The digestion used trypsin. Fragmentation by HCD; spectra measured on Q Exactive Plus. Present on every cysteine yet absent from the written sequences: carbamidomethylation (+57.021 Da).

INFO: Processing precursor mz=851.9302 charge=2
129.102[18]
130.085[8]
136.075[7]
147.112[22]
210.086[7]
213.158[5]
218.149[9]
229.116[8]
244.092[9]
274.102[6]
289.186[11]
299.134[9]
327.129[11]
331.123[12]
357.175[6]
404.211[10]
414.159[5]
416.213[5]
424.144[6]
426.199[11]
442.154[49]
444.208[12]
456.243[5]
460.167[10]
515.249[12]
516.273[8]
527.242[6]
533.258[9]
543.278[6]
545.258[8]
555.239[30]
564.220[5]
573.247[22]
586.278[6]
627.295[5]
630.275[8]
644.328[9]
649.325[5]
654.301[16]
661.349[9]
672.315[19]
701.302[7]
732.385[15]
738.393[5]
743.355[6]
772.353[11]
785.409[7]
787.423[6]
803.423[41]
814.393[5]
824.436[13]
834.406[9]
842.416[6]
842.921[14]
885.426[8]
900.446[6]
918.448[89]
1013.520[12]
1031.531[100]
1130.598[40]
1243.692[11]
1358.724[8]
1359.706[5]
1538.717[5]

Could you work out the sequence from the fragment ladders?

The precursor sits at m/z 851.9302 with charge 2+, so the neutral mass is 1701.846 Da.

y ladder (C-terminus first), start = water + proton (19.018):
y1 147.112: +128.094 = K
y2 218.149: +71.037 = A
y3 289.186: +71.037 = A
y4 404.211: +115.025 = D
y5 533.258: +129.047 = E
y6 661.349: +128.091 = K
y7 732.385: +71.036 = A
y8 803.423: +71.038 = A
y9 918.448: +115.025 = a mass that would fit D
y10 1031.531: +113.083 = L/I
y11 1130.598: +99.067 = V
y12 1243.692: +113.094 = L/I
y13 1358.724: +115.032 = D
What remains between the final y ion and the whole peptide (MH+)? 344.13 = a gap, not read here

Here is the b series, read from the N-terminus and starting from a proton (1.007):
b 274.102: +273.095 = tentatively C(+57.02) + L/I, or S + W, order unknown
b 460.167: +186.065 = tentatively W, or A + D, or E + G, order unknown
b 573.247: +113.080 = L/I
b 672.315: +99.068 = V
b 785.409: +113.094 = L/I

Given the precursor mass, the b ion at 274.102 and the y ion at 1358.724 break bonds that are 71.03 apart: A

From these steps alone: <gap 273.095>ADLVL<gap 115.025>AAKEDAAK. L = Leu or Ile.

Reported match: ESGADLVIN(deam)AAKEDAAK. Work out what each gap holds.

273.095 = ESG (calculated 273.096)
115.025 = N(deam) (calculated 115.027)
The peptide's calculated mass is 1701.842 Da.

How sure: confident
Assigned peaks:
y10 1031.53
y9 918.45
b5-H2O 442.15
y8 803.42
y11 1130.60
b6-H2O 555.24
b6 573.25
y1 147.11
b7 672.32
y1-H2O 129.10
b7-H2O 654.30
y7 732.39
parent-H2O++ 842.92
y5-H2O 515.25
int(SGAD) 331.12
y10-H2O 1013.52
int(AKED) 444.21
b4-H2O 327.13
y3 289.19
y12 1243.69
b5 460.17
y4 404.21
y5 533.26
y6 661.35
y2 218.15
int(GAD) 244.09
y6-NH3 644.33
y13 1358.72
y1-NH3 130.09
int(DL) 229.12
y10++ 516.27
a6 545.26
b8 785.41
b3 274.10
int(GADL) 357.18
b15++ 743.36
int(LV) 213.16
b16-H2O 1538.72